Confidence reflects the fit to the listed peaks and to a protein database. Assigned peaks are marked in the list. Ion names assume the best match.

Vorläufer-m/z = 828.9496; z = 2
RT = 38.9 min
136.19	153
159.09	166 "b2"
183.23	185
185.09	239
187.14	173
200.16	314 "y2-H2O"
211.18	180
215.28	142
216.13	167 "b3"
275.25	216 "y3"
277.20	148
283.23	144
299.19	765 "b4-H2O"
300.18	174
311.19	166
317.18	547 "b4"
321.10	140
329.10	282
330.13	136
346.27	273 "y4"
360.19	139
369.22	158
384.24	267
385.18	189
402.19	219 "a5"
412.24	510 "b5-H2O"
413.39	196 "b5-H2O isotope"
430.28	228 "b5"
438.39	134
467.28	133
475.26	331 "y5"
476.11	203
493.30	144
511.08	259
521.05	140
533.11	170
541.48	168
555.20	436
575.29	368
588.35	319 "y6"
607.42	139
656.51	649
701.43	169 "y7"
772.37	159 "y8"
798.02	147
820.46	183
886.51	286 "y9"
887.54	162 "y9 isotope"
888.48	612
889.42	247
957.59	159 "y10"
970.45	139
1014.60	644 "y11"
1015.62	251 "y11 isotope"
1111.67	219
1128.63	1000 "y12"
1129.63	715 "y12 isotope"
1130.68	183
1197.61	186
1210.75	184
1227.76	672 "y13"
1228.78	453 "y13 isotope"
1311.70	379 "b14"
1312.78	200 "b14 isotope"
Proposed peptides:
- TGGTIVNGANALIEAGAK | 99%
Modified residues: none
Elemental formula: C70H121N21O25
Monoisotopic mass: 1655.8842 Da
Precursor error: +0.2 ppm
Intensity explained: 54%
Bond coverage: 14 of 17
From protein: Ribose-phosphate pyrophosphokinase (prs, B8I058)
Neutral mass: 1655.885 Da

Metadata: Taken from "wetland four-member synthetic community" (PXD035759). Recorded for this sample: organism: Ruminiclostridium cellulolyticum + Desulfovibrio vulgaris + Methanospirillum hungatei + Methanosaeta concilii; strain: H10 + Hildenborough + JF-1 + GP6; material: cells (quad-culture cell pellet); medium: modified VM medium with 10 g/L cellulose. The peptides come from proteins digested with trypsin. Setup: LTQ Orbitrap Elite, HCD. Fragment m/z values are accurate only to about 0.5.